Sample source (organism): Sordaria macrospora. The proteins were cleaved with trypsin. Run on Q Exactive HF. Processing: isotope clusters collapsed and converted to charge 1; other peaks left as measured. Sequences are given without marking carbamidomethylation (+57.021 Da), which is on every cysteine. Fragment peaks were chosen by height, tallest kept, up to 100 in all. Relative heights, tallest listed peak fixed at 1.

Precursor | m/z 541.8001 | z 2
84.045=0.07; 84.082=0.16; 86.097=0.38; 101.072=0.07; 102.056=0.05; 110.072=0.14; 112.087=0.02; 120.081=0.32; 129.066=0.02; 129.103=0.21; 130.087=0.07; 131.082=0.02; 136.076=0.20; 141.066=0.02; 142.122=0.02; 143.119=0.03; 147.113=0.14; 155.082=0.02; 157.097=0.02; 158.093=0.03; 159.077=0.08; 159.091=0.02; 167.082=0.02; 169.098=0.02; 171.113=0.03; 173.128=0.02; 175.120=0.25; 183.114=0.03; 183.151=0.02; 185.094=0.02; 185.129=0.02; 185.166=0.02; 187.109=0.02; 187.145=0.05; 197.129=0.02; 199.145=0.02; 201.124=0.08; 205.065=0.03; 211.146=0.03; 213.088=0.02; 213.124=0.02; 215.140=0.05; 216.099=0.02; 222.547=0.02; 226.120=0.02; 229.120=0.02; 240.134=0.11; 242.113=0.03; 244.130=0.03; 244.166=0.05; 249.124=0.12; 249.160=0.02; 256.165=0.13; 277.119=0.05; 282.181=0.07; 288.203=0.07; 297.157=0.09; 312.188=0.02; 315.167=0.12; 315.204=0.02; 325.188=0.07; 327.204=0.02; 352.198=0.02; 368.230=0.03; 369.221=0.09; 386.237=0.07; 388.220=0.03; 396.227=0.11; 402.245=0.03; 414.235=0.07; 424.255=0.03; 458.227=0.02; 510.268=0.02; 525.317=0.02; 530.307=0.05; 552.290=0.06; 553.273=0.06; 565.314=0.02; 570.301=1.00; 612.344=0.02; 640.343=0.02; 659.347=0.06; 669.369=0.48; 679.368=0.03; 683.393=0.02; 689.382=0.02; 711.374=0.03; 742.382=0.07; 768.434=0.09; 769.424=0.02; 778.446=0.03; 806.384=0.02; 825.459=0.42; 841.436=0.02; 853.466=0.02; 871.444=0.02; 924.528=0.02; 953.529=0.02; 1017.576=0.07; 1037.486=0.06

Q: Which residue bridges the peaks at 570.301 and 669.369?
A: A gap of 99.068 fits valine (V), residue mass 99.068.

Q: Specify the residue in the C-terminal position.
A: Arginine, symbol R.

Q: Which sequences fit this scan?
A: ASVGVVPSPNR (confidence 99%)

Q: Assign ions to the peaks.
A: immonium R-17 at 112.087, VG-28 internal at 129.103, a2 at 131.082, b2-18 at 141.066, VG internal at 157.097, y1-17 at 158.093, b2 at 159.077, PS-18 internal at 167.082, SV-18 internal at 169.098, y1 at 175.120, PS internal at 185.094, SV internal at 187.109, VP internal at 197.129, VV internal at 199.145, SVG-18 internal at 226.120, b3-18 at 240.134, SVG internal at 244.130, VGV internal at 256.165, b4-18 at 297.157, b4 at 315.167, b5-18 at 396.227, b5 at 414.235, y5-18 at 552.290, y5-17 at 553.273, y5 at 570.301, y6 at 669.369, y7 at 768.434, y8 at 825.459, y9 at 924.528